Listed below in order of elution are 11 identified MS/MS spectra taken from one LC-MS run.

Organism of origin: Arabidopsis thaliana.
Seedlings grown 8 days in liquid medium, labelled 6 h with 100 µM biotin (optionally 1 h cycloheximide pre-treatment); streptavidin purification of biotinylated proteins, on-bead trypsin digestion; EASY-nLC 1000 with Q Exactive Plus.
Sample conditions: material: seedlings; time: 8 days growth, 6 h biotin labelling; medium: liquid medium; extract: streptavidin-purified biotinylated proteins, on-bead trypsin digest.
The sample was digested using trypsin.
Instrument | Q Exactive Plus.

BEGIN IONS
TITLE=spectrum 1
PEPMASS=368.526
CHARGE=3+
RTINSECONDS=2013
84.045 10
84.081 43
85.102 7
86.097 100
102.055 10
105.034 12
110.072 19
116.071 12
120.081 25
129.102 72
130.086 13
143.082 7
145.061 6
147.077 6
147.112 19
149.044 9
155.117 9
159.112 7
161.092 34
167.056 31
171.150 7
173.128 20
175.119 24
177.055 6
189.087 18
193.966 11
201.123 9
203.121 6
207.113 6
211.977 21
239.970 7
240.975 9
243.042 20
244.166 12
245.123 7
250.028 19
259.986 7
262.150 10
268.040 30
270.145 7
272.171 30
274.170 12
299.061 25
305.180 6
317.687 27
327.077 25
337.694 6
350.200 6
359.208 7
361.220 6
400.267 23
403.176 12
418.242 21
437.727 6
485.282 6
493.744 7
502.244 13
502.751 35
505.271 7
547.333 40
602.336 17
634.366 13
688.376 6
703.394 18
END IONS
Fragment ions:
175.119 y1 +R
262.150 y2 +S
361.220 y3 +V
418.242 y4 +G
505.271 y5 +S
502.751 y9^2
502.244 b4
245.123 y2-NH3
493.744 y9-H2O^2
203.121 a2
Peptide call: VMRDPSGVSR, probability 0.90
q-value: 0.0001

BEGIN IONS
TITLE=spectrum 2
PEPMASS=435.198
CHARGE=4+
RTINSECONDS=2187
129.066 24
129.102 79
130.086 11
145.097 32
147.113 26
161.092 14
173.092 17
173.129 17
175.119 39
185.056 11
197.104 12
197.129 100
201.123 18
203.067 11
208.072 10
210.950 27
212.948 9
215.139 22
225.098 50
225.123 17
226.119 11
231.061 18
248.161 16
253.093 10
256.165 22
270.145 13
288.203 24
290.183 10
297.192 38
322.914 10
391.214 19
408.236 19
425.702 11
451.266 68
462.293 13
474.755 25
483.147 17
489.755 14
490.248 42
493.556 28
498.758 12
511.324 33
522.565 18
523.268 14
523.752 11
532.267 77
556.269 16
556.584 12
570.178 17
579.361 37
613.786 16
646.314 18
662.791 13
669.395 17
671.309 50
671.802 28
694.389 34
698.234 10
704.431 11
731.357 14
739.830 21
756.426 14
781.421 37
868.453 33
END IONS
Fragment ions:
175.119 y1 +R
288.203 y2 +I
451.266 y3 +Y
579.361 y4 +K
290.183 y4^2
694.389 y5 +D
781.421 y6 +S
391.214 y6^2
868.453 y7 +S
498.758 y8^2 +Q
556.269 y9^2 +D
613.786 y10^2 +D
739.830 y12^2 +HD
493.556 y12^3
522.565 y13^3 +S
173.092 b2 +AT
489.755 y8-H2O^2
490.248 y8-NH3^2
662.791 y11-NH3^2
145.097 a2
483.147 internal HDDD
Peptide call: ATSHDDDQSSDKYIR, probability 0.99
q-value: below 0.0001

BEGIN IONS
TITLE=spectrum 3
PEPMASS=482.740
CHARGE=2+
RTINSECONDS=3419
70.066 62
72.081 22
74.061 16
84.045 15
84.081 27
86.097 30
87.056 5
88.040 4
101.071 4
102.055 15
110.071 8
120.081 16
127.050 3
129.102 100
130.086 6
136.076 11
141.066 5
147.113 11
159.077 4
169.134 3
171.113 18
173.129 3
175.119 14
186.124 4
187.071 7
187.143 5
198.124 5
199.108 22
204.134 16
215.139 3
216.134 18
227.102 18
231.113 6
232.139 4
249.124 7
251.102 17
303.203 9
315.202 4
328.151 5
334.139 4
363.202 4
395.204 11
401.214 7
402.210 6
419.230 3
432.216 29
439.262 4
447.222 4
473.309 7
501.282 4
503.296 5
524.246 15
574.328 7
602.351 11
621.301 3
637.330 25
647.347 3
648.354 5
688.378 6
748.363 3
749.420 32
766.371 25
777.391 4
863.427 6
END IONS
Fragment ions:
175.119 y1 +R
637.330 y5
766.371 y6 +E
863.427 y7 +P
432.216 y7^2
199.108 b2 +TP
328.151 b3 +E
748.363 y6-H2O
74.061 a1
171.113 a2
70.066 imm P
84.045 imm E-H2O
86.097 imm L/I
102.055 imm E
136.076 imm Y
Peptide call: TPEYGIER, probability 0.95
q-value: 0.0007
Protein's organism: Arabidopsis thaliana
Further peaks fit a co-eluting peptide: SKFEGLVGK, charge 2, m/z 482.78; its peaks: y1 147.113, y2 204.134, b2 216.134, y3 303.203, b3 363.202, y5 473.309, y6 602.351, y7 749.420

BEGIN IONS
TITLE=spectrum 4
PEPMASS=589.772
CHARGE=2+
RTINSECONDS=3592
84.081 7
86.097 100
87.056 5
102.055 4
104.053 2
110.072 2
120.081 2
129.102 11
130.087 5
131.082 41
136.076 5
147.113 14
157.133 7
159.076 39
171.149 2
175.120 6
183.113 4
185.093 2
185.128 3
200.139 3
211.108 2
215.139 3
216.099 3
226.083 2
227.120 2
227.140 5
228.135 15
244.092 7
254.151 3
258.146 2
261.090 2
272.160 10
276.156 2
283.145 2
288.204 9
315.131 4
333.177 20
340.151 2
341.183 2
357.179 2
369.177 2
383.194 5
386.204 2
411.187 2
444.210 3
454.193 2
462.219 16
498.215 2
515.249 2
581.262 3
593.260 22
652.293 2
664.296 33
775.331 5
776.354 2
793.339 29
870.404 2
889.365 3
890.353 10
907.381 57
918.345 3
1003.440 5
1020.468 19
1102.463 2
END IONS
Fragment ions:
147.113 y1 +K
276.156 y2 +E
333.177 y3 +G
462.219 y4 +E
593.260 y5 +M
664.296 y6 +A
793.339 y7 +E
907.381 y8 +N
454.193 y8^2
1020.468 y9 +L
159.076 b2 +SA
272.160 b3 +L
386.204 b4 +N
515.249 b5 +E
129.102 y1-H2O
130.087 y1-NH3
258.146 y2-H2O
444.210 y4-H2O
775.331 y7-H2O
889.365 y8-H2O
890.353 y8-NH3
1003.440 y9-NH3
254.151 b3-H2O
369.177 b4-NH3
498.215 b5-NH3
131.082 a2
581.262 p-NH3^2
157.133 internal AL-CO
185.128 internal AL
200.139 internal LN-CO
216.099 internal NE-CO
226.083 internal NE-H2O
228.135 internal LN
244.092 internal NE
261.090 internal ME
315.131 internal NEA
357.179 internal LNE
84.081 imm K-NH3
86.097 imm L/I
87.056 imm N
102.055 imm E
104.053 imm M
Peptide call: SALNEAMEGEK, probability 0.99
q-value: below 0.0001

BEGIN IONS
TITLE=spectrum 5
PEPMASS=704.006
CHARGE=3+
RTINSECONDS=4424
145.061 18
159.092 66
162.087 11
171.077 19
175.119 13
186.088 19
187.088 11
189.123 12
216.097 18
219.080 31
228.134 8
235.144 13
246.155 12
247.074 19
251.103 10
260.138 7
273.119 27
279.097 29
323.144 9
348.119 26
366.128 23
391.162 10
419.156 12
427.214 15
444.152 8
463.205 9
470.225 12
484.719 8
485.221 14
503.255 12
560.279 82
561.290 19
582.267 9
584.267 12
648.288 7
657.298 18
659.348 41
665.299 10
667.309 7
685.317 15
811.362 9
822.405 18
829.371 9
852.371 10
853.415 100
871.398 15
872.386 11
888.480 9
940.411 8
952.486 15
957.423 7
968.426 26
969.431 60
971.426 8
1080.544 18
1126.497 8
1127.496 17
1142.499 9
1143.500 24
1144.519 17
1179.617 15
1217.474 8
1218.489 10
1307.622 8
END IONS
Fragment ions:
175.119 y1 +R
657.298 y5
853.415 y7 +PV
427.214 y7^2
952.486 y8 +V
1080.544 y9 +Q
1179.617 y10 +V
247.074 b2 +DM
444.152 b4-H2O
219.080 a2
Peptide call: DMSQVNQQVQVPVSHEER, probability 0.90
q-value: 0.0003

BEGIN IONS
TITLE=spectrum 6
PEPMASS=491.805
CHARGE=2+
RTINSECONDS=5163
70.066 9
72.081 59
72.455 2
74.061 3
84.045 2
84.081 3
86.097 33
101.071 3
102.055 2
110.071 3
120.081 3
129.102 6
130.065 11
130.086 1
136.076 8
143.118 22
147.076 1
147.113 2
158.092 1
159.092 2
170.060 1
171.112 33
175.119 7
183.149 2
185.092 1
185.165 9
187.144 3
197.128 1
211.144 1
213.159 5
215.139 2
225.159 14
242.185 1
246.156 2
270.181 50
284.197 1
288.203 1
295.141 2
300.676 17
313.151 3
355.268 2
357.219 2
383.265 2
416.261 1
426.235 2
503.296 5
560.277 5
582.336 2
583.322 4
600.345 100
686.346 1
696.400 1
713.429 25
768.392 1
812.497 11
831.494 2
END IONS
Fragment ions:
175.119 y1 +R
288.203 y2 +I
416.261 y3 +Q
503.296 y4 +S
600.345 y5 +P
300.676 y5^2
713.429 y6 +L
357.219 y6^2
812.497 y7 +V
171.112 b2 +GL
270.181 b3 +V
383.265 b4 +L
158.092 y1-NH3
582.336 y5-H2O
583.322 y5-NH3
696.400 y6-NH3
143.118 a2
242.185 a3
355.268 a4
183.149 internal LP-CO
185.092 internal PS
185.165 internal LV-CO
211.144 internal LP
213.159 internal LV
295.141 internal PSQ-H2O
313.151 internal PSQ
426.235 internal LPSQ
70.066 imm P
72.081 imm V
84.045 imm Q-NH3
86.097 imm L/I
101.071 imm Q
Peptide call: GLVLPSQIR, probability 0.99
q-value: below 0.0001

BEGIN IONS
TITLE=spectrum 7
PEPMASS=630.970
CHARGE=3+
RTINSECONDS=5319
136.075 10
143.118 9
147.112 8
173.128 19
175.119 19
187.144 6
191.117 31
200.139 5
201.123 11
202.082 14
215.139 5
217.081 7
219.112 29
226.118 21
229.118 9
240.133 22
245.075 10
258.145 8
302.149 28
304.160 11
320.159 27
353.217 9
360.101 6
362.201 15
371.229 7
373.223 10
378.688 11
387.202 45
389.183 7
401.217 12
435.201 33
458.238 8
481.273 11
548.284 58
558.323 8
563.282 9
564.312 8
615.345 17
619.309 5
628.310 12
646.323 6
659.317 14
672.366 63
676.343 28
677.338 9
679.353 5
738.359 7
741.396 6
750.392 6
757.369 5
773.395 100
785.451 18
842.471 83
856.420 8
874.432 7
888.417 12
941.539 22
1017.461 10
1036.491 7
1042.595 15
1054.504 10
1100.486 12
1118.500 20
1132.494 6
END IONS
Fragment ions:
175.119 y1 +R
304.160 y2 +E
435.201 y3 +M
548.284 y4 +L
676.343 y5 +Q
773.395 y6 +P
387.202 y6^2
888.417 y7 +D
1017.461 y8 +E
1132.494 y9 +D
258.145 b2 +EK
371.229 b3 +L
646.323 b6 +GAM(ox)
874.432 b8 +LD
1118.500 b10 +ED
659.317 y5-NH3
378.688 y6-NH3^2
240.133 b2-H2O
353.217 b3-H2O
481.273 b5-H2O
628.310 b6-H2O
741.396 b7-H2O
856.420 b8-H2O
1054.504 b10-CH4SO
1100.486 b10-H2O
201.123 internal LD-CO
217.081 internal DE-CO
226.118 internal PQ
229.118 internal LD
245.075 internal DE
360.101 internal DED
389.183 internal LGAM(ox)
Peptide call: EKLGAM(ox)LDEDPQLMER, probability 0.99
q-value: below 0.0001
Protein's organism: Arabidopsis thaliana

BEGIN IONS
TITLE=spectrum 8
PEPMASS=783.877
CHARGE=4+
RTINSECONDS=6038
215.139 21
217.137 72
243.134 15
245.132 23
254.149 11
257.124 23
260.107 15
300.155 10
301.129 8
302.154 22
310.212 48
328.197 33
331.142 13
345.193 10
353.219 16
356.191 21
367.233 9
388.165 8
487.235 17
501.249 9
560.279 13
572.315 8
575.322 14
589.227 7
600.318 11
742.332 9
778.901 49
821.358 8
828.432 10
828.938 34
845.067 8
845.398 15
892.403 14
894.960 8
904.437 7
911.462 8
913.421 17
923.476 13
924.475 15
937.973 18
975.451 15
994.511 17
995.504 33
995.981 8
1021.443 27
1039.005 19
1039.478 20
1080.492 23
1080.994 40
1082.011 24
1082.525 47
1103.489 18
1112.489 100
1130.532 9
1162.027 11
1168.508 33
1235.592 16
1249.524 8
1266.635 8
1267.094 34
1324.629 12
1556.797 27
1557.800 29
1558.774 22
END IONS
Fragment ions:
975.451 y8
1112.489 y19^2
1162.027 y20^2 +V
1267.094 y22^2 +PL
845.067 y22^3
245.132 b2 +IM
302.154 b3 +G
501.249 b6 +AAG
600.318 b7 +V
1557.800 b16
911.462 y8-CH4SO
1080.492 y19-CH4SO^2
1103.489 y19-H2O^2
217.137 a2
254.149 internal GVP
257.124 internal GAAG
260.107 internal MGA
310.212 internal VPL
331.142 internal MGAA
367.233 internal GVPL
845.398 y22^3 M+1
1080.994 y19-CH4SO^2 M+1
Peptide call: IMGAAGVPLVPGYHGHEQDIDHM(ox)KSEAEK, probability 0.90
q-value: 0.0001

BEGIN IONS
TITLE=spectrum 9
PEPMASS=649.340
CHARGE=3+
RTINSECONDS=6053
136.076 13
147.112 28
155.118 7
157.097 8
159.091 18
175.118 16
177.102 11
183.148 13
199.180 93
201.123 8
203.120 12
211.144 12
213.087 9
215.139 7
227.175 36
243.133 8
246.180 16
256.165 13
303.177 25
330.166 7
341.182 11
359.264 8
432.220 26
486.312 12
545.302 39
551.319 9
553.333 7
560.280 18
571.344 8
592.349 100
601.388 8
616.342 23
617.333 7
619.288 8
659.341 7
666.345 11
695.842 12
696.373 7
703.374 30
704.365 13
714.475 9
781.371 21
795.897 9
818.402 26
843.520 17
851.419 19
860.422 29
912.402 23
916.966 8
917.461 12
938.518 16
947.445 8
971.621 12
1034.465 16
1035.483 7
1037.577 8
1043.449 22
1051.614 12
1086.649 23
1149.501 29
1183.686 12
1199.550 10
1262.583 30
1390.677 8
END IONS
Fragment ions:
175.118 y1 +R
303.177 y2 +Q
432.220 y3 +E
545.302 y4 +L
616.342 y5 +A
703.374 y6 +S
818.402 y7 +D
947.445 y8 +E
1034.465 y9 +S
1149.501 y10 +D
1262.583 y11 +L
1390.677 y12 +K
695.842 y12^2
795.897 y14^2 +SL
860.422 y15^2 +E
916.966 y16^2 +L
227.175 b2 +LL
851.419 y15-H2O^2
199.180 a2
201.123 internal SL
215.139 internal LE-CO
243.133 internal LE
330.166 internal LES
917.461 y16^2 M+1
Peptide call: LLESLKLDSEDSALEQR, probability 0.99
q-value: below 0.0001
Further peaks fit a co-eluting peptide: IPDKEILEIVK, charge 2, m/z 648.89; its peaks: y1 147.112, b2 211.144, y2 246.180, y3 359.264, y5 601.388, y6 714.475, y7 843.520, b8 938.518, y10 1183.686

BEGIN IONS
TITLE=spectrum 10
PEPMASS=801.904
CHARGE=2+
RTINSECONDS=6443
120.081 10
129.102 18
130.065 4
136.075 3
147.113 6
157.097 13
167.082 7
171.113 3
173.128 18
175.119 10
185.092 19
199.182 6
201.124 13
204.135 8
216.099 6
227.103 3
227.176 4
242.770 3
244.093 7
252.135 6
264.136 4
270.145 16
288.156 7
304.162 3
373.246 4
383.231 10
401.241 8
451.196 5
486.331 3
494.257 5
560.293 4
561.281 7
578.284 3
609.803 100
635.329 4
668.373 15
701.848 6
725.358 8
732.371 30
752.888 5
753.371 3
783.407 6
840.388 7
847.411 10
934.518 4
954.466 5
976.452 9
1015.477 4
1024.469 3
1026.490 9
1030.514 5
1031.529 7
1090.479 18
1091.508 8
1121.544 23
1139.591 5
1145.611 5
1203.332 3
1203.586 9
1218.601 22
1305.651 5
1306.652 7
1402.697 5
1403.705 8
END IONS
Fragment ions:
147.113 y1 +K
204.135 y2 +G
578.284 y6
725.358 y7 +F
840.388 y8 +D
1121.544 y11 +PAI
561.281 y11^2
1218.601 y12 +P
609.803 y12^2
1305.651 y13 +S
1402.697 y14 +P
701.848 y14^2
201.124 b2 +SL
129.102 y1-H2O
173.128 a2
120.081 imm F
1306.652 y13 M+1
Peptide call: SLPSPPAIDFSSAEGK, probability 0.99
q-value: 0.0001
Further peaks fit a co-eluting peptide: LSSLLNEDPAIM(ox)ER, charge 2, m/z 802.40; its peaks: y1 175.119, b3 288.156, y2 304.162, b4 401.241, y3 451.196, y6 732.371

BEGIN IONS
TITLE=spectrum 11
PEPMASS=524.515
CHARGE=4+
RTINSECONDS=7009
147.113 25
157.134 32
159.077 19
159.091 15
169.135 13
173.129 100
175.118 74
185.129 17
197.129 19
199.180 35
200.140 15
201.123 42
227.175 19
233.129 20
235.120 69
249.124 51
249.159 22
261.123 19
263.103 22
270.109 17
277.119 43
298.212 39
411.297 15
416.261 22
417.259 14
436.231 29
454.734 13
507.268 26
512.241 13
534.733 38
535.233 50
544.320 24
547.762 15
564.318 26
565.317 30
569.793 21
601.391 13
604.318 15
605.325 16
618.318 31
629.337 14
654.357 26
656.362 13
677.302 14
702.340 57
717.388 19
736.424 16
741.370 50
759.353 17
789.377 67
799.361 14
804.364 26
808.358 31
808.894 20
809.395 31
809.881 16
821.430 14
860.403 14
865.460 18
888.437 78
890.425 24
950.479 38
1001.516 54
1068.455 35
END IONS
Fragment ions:
175.118 y1 +R
436.231 y3 +FN
507.268 y4 +A
741.370 y6 +SF
888.437 y7 +F
1001.516 y8 +L
569.793 y9^2 +H
618.318 y10^2 +P
159.077 b2 +AS
860.403 b8
547.762 b10^2 +PH
604.318 b11^2 +L
Peptide call: ASSETIRDPHLFSFAFNR, probability 0.99
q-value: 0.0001